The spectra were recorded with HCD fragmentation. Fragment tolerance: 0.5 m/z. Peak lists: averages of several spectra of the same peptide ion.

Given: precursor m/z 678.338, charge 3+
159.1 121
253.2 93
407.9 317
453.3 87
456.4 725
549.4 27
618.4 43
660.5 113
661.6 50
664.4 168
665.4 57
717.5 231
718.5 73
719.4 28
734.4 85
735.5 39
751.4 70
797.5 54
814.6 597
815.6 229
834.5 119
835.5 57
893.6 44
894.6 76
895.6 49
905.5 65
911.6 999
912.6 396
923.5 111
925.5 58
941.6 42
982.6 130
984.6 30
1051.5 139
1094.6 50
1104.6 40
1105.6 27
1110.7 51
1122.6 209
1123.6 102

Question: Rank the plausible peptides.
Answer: DHGPAWSTAQAPPGPLQFR (prob. 0.99)

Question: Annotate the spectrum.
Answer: 911.6 [y8]; 456.4 [y8++]; 814.6 [y7]; 912.6 [y8 iso1]; 407.9 [y7++]; 717.5 [y6]; 815.6 [y7 iso1]; 1122.6 [b11]; 664.4 [b6]; 1051.5 [b10]; 982.6 [y9]; 159.1 [Imm-W]; 834.5 [b8-H2O]; 660.5 [y5]; 923.5 [b9]; 1123.6 [b11 iso1]; 253.2 [b2]; 453.3 [b9-H2O++]; 894.6 [y8-NH3]; 718.5 [y6 iso1]; 751.4 [b7]; 905.5 [b9-H2O]; 835.5 [b8-H2O iso1]; 665.4 [b6 iso1]; 797.5 [y7-NH3]; 1110.7 [y10]; 661.6 [y5 iso1]; 895.6 [y8-NH3 iso1]; 893.6 [y8-H2O]; 1104.6 [b11-H2O]

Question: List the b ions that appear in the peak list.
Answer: b2, b6, b7, b9, b10 and b11.

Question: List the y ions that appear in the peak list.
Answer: y5, y6, y7, y8, y9 and y10.

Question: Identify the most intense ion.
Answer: The ion y8 gives the peak at m/z 911.6; it corresponds to the last 8 residues (PPGPLQFR), charge 1+.

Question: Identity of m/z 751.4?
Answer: The ion observed at m/z 751.4 is b7. It represents the first 7 residues (DHGPAWS), charge 1+.